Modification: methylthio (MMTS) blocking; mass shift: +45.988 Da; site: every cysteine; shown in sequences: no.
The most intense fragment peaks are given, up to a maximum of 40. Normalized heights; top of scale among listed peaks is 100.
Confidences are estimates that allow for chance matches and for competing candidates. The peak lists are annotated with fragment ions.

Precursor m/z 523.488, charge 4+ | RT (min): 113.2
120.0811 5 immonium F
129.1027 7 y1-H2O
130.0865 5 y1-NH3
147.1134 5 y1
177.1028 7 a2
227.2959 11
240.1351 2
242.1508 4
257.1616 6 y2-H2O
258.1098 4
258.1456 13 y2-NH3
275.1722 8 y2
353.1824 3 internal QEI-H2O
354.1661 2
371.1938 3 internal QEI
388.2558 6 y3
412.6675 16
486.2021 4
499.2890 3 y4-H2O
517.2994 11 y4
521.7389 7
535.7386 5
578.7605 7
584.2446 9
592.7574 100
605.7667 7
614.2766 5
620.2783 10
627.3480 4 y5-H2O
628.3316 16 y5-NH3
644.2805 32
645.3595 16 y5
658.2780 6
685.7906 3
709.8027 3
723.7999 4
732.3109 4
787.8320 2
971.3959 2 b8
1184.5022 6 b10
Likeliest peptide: GFLQQPDFVNMMQEIQK and a calcium ion in place of two protons (+37.947 Da), position not fixed by the fragments (tentative)
Observed mass: 2089.923 Da

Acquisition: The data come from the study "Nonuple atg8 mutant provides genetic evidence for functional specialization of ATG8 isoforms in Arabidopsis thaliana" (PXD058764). Organism of origin: Arabidopsis thaliana. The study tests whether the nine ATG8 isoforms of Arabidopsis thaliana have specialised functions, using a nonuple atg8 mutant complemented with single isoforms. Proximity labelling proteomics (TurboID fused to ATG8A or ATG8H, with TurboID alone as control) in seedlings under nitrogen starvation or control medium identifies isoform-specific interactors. Recorded for this sample: strain: Col-0; material: seedlings, 7-day-old; extract: streptavidin pull-down of biotinylated proteins, on-bead trypsin digest. Cleaved with trypsin. Fragmentation by HCD; spectra measured on Orbitrap Exploris 480.